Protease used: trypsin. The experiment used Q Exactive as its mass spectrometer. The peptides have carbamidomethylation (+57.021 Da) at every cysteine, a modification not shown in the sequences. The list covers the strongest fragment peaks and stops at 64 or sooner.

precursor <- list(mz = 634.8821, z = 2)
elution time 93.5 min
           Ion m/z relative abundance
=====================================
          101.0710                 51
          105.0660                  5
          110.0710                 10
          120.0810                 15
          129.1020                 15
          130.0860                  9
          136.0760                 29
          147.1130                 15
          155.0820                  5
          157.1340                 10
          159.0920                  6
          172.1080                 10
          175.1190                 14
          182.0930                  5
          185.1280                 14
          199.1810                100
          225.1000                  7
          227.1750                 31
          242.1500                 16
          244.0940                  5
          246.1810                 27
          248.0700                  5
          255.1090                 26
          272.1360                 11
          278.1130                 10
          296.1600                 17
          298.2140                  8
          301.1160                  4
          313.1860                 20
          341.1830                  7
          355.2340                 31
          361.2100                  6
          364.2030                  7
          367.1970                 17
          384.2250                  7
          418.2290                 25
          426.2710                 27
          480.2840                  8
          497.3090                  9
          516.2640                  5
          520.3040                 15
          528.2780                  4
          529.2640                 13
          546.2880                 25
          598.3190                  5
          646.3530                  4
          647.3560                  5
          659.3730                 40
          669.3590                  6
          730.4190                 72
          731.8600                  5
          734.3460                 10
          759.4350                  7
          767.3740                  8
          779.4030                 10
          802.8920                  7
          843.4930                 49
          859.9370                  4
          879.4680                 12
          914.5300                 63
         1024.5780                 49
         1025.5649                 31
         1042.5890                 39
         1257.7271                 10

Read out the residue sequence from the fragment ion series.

The precursor is at m/z 634.8821, its charge is 2+, and its neutral mass is 1267.750 Da.

y series (read from the C-terminus; start 19.018, water plus a proton):
y1 147.1130: +128.0952 = K
y2 246.1810: +99.0680 = V
y3 361.2100: +115.0290 = D
y4 418.2290: +57.0190 = G
y5 546.2880: +128.0590 = Q
y6 659.3730: +113.0850 = L/I
y8 843.4930: +184.1200 = perhaps A + L/I (order unknown)
y9 914.5300: +71.0370 = A
y10 1042.5890: +128.0590 = Q
Going from the last y ion to the whole peptide (MH+): 226.17 = tentatively L/I + L/I

Starting from a proton (1.007), the b series reads from the N-terminus:
b2 227.1750: +226.1677 = tentatively L/I + L/I
b3 355.2340: +128.0590 = Q
b4 426.2710: +71.0370 = A

Partial sequence: <226.1677>QA<184.1200>LQGDVK. L is written for L/I.

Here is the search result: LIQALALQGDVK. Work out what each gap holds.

LI accounts for the 226.1677 gap (calc. 226.168).
LA accounts for the 184.1200 gap (calc. 184.121).
The whole peptide comes to 1267.750 Da, against 1267.750 measured.

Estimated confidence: 0.99
Fragment assignments:
101.0710: Imm-Q
129.1020: y1-H2O+
130.0860: y1-NH3+
147.1130: y1+
157.1340: internal AL-CO
185.1280: internal AL
199.1810: a2+
227.1750: b2+
242.1500: internal IQ
246.1810: y2+
298.2140: internal LAL
301.1160: internal QGD
313.1860: internal IQA
355.2340: b3+
361.2100: y3+
384.2250: internal QALA
418.2290: y4+
426.2710: b4+
528.2780: y5-H2O+
529.2640: y5-NH3+
546.2880: y5+
659.3730: y6+
843.4930: y8+
914.5300: y9+
1024.5780: y10-H2O+
1025.5649: y10-NH3+
1042.5890: y10+